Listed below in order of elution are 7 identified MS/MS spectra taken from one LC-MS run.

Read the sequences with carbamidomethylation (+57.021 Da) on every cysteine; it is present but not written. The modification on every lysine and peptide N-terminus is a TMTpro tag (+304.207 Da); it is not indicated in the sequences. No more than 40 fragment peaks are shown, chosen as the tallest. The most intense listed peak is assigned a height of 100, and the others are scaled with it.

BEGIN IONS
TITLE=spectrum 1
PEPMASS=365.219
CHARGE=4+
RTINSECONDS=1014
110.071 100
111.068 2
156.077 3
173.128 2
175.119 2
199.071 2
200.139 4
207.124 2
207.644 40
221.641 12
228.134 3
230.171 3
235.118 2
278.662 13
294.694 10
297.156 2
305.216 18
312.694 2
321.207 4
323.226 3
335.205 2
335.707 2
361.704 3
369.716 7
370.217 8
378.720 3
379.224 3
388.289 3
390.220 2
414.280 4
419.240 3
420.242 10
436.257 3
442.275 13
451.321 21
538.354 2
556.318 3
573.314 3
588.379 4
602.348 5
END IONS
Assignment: MHPHLSK
Confidence: 90%
Theoretical neutral mass: 1456.8470 Da | Explained intensity: 44% | Cleavages seen: 4 of 6 | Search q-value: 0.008 | Observed mass: 1456.847 Da
Fragment matches: 451.321 [y1] | 538.354 [y2] | 436.257 [b1] | 573.314 [b2] | 110.071 [H immonium] | 305.216 [tag ion]

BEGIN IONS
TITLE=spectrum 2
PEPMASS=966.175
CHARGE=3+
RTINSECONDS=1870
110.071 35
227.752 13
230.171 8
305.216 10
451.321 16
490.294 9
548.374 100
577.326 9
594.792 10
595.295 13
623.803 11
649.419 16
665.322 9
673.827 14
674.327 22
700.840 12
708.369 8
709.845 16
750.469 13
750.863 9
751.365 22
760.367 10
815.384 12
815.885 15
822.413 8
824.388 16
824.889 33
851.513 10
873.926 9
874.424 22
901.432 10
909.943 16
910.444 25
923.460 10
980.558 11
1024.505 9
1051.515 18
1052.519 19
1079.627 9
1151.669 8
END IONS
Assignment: NASMNTQHGTATEVAVETTTPK
Confidence: 99%
Theoretical neutral mass: 2895.4893 Da | Explained intensity: 67% | Cleavages seen: 17 of 21 | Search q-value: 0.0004 | Observed mass: 2895.503 Da
Fragment matches: 451.321 [y1] | 548.374 [y2] | 649.419 [y3] | 750.469 [y4] | 851.513 [y5] | 980.558 [y6] | 1079.627 [y7] | 490.294 [b2] | 577.326 [b3] | 708.369 [b4] | 822.413 [b5] | 923.460 [b6] | 1051.515 [b7] | 594.792 [b8^2+] | 673.827 [b10^2+] | 824.388 [b13^2+] | 873.926 [b14^2+] | 700.840 [b11-17^2+] | 750.863 [b12-18^2+] | 815.384 [b13-18^2+] | 815.885 [b13-17^2+] | 110.071 [H immonium] | 305.216 [tag ion] | 595.295 [b8^2+ M+1] | 674.327 [b10^2+ M+1] | 1052.519 [b7 M+1]

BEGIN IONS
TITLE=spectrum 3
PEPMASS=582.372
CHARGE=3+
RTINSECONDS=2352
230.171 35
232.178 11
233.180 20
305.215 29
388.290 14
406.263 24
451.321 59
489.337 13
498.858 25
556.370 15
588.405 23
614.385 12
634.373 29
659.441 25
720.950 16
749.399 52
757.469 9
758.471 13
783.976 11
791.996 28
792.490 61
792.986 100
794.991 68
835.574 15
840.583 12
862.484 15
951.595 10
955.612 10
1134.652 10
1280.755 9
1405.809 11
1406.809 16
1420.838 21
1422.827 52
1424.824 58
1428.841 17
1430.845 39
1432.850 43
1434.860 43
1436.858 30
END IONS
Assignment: TIDDLKK
Confidence: 99%
Theoretical neutral mass: 1744.0916 Da | Explained intensity: 22% | Cleavages seen: 5 of 6 | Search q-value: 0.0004 | Observed mass: 1744.094 Da
Fragment matches: 451.321 [y1] | 498.858 [y3^2+] | 556.370 [y4^2+] | 406.263 [b1] | 634.373 [b3] | 749.399 [b4] | 862.484 [b5] | 305.215 [tag ion]

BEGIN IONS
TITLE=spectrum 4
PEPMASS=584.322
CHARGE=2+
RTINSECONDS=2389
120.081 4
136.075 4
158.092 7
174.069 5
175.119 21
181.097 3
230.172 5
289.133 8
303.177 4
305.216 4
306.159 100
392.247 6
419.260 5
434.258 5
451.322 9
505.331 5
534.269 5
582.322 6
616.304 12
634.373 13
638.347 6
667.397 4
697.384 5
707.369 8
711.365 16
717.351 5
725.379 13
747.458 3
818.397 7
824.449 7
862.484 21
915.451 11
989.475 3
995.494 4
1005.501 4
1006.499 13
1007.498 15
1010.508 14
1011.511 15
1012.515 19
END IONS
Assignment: SIELDMR
Confidence: 99%
Theoretical neutral mass: 1166.6290 Da | Explained intensity: 45% | Cleavages seen: 6 of 6 | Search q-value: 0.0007 | Observed mass: 1166.629 Da
Fragment matches: 175.119 [y1] | 306.159 [y2] | 534.269 [y4] | 392.247 [b1] | 505.331 [b2] | 634.373 [b3] | 747.458 [b4] | 862.484 [b5] | 158.092 [y1-17] | 289.133 [y2-17] | 305.216 [tag ion]

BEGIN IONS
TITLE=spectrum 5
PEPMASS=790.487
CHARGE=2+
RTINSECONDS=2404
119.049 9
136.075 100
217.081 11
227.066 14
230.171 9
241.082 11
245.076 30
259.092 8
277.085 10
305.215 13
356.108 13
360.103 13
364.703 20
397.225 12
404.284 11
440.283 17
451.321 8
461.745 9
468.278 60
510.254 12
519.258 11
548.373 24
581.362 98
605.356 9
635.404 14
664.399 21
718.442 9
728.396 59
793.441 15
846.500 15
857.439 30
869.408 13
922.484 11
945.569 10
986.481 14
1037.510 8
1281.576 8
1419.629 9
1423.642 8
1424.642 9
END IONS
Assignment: VSNLQVSPK
Confidence: 90%
Theoretical neutral mass: 1578.9590 Da | Explained intensity: 14% | Cleavages seen: 7 of 8 | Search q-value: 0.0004 | Observed mass: 1578.959 Da
Fragment matches: 451.321 [y1] | 548.373 [y2] | 635.404 [y3] | 404.284 [b1] | 605.356 [b3] | 718.442 [b4] | 846.500 [b5] | 945.569 [b6] | 305.215 [tag ion]

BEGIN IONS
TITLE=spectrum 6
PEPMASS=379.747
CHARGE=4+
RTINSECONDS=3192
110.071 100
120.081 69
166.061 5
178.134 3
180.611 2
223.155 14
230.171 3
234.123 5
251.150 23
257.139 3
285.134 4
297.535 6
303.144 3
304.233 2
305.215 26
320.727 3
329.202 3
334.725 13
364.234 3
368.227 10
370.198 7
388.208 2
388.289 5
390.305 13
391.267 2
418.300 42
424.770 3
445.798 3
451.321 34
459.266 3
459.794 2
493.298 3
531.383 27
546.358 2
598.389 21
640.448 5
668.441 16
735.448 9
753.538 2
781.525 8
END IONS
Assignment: LLHLHFK
Confidence: 99%
Theoretical neutral mass: 1514.9582 Da | Explained intensity: 89% | Cleavages seen: 6 of 6 | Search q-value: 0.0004 | Observed mass: 1514.959 Da
Fragment matches: 451.321 [y1] | 598.389 [y2] | 735.448 [y3] | 368.227 [y3^2+] | 424.770 [y4^2+] | 493.298 [y5^2+] | 329.202 [y5^3+] | 418.300 [b1] | 531.383 [b2] | 668.441 [b3] | 334.725 [b3^2+] | 781.525 [b4] | 391.267 [b4^2+] | 459.794 [b5^2+] | 390.305 [a1] | 640.448 [a3] | 223.155 [int LH-28] | 251.150 [int LH] | 257.139 [int HF-28] | 285.134 [int HF] | 364.234 [int LHL] | 388.208 [int HLH] | 110.071 [H immonium] | 120.081 [F immonium] | 305.215 [tag ion]

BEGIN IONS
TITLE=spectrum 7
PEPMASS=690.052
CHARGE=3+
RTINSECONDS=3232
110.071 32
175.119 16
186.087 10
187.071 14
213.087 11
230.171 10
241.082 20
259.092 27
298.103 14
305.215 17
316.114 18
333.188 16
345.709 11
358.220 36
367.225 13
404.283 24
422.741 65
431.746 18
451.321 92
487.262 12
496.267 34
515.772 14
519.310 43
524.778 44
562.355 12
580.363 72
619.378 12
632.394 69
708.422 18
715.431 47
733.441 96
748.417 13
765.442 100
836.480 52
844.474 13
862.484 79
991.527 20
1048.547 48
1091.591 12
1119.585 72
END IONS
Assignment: VDLTEEGALAGQEK
Confidence: 99%
Theoretical neutral mass: 2067.1345 Da | Explained intensity: 75% | Cleavages seen: 13 of 13 | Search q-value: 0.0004 | Observed mass: 2067.134 Da
Fragment matches: 451.321 [y1] | 580.363 [y2] | 708.422 [y3] | 765.442 [y4] | 836.480 [y5] | 404.283 [b1] | 519.310 [b2] | 632.394 [b3] | 733.441 [b4] | 862.484 [b5] | 991.527 [b6] | 1048.547 [b7] | 1119.585 [b8] | 562.355 [y2-18] | 345.709 [y3-18^2+] | 748.417 [y4-17] | 715.431 [b4-18] | 844.474 [b5-18] | 1091.591 [a8] | 186.087 [int GQ] | 187.071 [int EG] | 241.082 [int EE-18] | 259.092 [int EE] | 298.103 [int EEG-18] | 316.114 [int EEG] | 305.215 [tag ion]

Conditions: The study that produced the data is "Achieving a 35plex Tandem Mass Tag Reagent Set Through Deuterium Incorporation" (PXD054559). The material is from Homo sapiens. Conditions of this sample: material: cells. The digest was prepared with trypsin. Dissociation method: HCD.